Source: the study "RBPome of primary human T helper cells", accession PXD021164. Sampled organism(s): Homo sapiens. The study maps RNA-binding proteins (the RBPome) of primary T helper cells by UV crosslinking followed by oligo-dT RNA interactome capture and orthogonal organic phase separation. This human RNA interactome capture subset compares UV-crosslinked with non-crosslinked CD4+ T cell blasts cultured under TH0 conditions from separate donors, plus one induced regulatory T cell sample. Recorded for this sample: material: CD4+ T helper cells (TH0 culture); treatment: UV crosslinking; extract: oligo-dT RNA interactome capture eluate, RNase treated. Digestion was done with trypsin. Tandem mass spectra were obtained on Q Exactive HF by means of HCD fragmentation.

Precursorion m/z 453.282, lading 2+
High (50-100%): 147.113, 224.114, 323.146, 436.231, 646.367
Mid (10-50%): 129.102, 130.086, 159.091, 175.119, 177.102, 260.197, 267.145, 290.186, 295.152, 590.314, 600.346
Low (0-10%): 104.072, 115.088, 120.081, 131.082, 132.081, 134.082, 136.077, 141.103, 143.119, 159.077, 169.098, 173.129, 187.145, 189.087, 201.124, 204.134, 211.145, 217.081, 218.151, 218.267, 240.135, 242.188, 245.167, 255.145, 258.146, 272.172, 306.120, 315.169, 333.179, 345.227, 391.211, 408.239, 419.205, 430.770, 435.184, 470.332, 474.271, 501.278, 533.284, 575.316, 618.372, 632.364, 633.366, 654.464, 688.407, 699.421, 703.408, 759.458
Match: QH[+57.0215]LPLIK 0.20; [+57.0215]-QHLPLIK 0.15
The site of the modification is ambiguous.
Matched peaks (best match):
- y1-H2O, 129.102
- y1-NH3, 130.086
- y1, 147.113
- int. LP, 211.145
- y2-H2O, 242.188
- y2, 260.197
- b4++, 267.145
- a2, 295.152
- b2-NH3, 306.120
- b2, 323.146
- a3, 408.239
- b3-NH3, 419.205
- b3, 436.231
- y4, 470.332
- b4, 533.284
- a5, 618.372
- b5, 646.367
- b6, 759.458